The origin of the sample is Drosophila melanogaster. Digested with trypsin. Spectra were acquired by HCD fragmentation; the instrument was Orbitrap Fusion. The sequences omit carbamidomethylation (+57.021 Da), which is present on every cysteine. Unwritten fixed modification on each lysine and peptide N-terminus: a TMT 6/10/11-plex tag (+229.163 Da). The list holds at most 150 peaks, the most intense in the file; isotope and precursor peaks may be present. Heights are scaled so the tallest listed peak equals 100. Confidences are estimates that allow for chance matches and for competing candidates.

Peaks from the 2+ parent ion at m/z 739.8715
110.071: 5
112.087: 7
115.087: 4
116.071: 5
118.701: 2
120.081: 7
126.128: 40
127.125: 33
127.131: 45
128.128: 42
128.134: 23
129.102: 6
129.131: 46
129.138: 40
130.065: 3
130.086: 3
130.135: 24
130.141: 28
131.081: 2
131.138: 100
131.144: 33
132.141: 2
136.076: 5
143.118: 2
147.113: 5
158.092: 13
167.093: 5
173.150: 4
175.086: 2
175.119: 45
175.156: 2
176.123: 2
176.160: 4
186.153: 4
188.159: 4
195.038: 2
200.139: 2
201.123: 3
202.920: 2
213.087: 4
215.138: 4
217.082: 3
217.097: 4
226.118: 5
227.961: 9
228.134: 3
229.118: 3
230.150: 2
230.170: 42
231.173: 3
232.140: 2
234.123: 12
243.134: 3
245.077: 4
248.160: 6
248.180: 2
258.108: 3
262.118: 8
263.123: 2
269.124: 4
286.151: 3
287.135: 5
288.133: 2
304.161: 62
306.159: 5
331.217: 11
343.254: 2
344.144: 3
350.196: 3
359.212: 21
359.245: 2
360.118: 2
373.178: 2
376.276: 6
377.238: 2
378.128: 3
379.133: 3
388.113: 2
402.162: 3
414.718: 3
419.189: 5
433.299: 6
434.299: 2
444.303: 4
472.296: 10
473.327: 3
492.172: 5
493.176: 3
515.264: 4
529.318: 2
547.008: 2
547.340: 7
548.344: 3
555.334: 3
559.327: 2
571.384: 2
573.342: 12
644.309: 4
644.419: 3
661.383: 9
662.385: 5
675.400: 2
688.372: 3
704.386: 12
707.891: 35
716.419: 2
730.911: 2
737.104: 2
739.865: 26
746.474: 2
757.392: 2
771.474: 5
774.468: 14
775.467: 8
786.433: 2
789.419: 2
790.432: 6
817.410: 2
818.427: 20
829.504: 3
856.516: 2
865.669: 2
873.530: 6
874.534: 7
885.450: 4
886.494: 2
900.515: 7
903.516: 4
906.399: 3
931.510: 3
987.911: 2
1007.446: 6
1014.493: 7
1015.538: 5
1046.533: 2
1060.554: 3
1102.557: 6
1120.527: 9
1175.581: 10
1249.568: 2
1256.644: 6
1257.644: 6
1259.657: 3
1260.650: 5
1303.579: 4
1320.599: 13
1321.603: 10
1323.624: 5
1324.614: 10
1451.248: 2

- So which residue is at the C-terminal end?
  The residue is arginine (R).

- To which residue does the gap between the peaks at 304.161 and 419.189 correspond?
  That is a gap of 115.028, so it matches aspartate (D) (residue mass 115.027).

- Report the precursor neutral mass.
  1477.728 Da, which is the difference m/z − 1.00728 multiplied by 2.

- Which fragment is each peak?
  175.119 -> y1, 304.161 -> y2, 419.189 -> y3, 906.399 -> y7, 1007.446 -> y8, 1120.527 -> y9, 359.212 -> b1, 472.296 -> b2, 573.342 -> b3, 704.386 -> b4, 818.427 -> b5, 931.510 -> b6, 1060.554 -> b7, 1175.581 -> b8, 158.092 -> y1-NH3, 286.151 -> y2-H2O, 287.135 -> y2-NH3, 402.162 -> y3-NH3, 555.334 -> b3-H2O, 331.217 -> a1, 444.303 -> a2, 790.432 -> a5, 903.516 -> a6, 112.087 -> imm(R-NH3), 230.170 -> whole tag, 126.128 -> tag reporter, 127.125 -> tag reporter, 127.131 -> tag reporter, 128.128 -> tag reporter, 128.134 -> tag reporter, 129.131 -> tag reporter, 129.138 -> tag reporter, 130.135 -> tag reporter, 130.141 -> tag reporter, 131.138 -> tag reporter, 131.144 -> tag reporter, 132.141 -> tag reporter 13C, 176.123 -> y1 13C, 231.173 -> whole tag 13C

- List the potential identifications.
  ELTMNIEDER
Chance of being right: 99%

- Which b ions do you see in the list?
  b1, b2, b3, b4, b5, b6, b7 and b8.

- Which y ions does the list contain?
  y1, y2, y3, y7, y8 and y9.

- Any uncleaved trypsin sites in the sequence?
  No missed sites.

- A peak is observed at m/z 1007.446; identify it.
  The identity of the m/z 1007.446 peak is y8: the last 8 residues (TMNIEDER), charge 1+.